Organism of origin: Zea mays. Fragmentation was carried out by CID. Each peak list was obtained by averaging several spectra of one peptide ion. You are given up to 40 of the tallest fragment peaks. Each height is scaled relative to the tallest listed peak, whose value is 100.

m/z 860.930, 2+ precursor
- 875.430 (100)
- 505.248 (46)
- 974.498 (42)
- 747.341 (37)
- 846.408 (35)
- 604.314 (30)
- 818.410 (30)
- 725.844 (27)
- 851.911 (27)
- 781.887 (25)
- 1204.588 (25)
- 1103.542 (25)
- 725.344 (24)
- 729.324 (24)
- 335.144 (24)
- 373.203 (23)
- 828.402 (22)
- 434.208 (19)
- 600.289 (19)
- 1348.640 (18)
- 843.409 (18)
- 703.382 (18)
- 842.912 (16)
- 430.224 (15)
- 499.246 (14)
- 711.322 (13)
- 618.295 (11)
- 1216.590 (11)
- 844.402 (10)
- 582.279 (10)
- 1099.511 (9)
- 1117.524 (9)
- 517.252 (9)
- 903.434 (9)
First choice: ASLTGSTEVGDVVAVC(+57.02)R (almost certain, 99%)
PTMs: carbamidomethylation on C16 | Calculated monoisotopic mass: 1719.8461 Da | Bonds covered: 14 of 16 | Residues whose order the peaks leave open: A1-S2, C16-R17
Peaks accounted for: y2 335.144; b4 373.203; b5 430.224; y3 434.208; b6-H2O 499.246; y4 505.248; b6 517.252; b7-H2O 600.289; y5 604.314; b7 618.295; y6 703.382; y14++ 725.344; y14++ iso1 725.844; b8-H2O 729.324; b8 747.341; y15++ 781.887; y7 818.410; b9-H2O 828.402; b9 846.408; p-H2O++ 851.911; y8 875.430; b10 903.434; y9 974.498; b12-H2O 1099.511; y10 1103.542; b12 1117.524; y11 1204.588; b13 1216.590; y13 1348.640